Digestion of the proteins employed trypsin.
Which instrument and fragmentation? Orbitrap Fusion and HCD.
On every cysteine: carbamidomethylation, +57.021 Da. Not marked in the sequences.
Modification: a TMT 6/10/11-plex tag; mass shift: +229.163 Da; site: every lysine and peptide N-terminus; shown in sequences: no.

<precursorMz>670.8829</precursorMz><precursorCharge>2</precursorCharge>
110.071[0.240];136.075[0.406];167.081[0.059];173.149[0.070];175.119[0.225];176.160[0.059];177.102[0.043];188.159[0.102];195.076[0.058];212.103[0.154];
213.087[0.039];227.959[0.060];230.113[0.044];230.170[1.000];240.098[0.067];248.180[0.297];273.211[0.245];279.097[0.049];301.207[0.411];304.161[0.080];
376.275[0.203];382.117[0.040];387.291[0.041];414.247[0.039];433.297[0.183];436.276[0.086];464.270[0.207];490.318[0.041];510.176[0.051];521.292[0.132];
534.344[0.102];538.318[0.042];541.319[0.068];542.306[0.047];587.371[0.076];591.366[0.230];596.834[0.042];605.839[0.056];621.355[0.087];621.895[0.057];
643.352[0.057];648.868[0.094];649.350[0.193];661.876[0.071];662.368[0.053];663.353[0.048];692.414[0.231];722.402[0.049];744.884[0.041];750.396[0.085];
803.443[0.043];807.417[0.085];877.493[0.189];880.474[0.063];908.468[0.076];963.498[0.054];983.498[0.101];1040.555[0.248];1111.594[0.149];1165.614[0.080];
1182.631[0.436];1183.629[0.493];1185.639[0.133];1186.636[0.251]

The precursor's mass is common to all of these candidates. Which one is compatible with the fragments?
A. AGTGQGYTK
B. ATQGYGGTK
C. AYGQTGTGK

Best fit: C

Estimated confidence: 99%
Peak identities: 376.275 y1; 433.297 y2; 534.344 y3; 591.366 y4; 692.414 y5; 877.493 y7; 1040.555 y8; 301.207 b1; 464.270 b2; 521.292 b3; 649.350 b4; 750.396 b5; 807.417 b6; 908.468 b7; 803.443 y6-NH3; 273.211 a1; 436.276 a2; 621.355 a4; 722.402 a5; 880.474 a7; 661.876 precursor-H2O 2+; 662.368 precursor-NH3 2+; 136.075 Imm-Y; 230.170 tag ion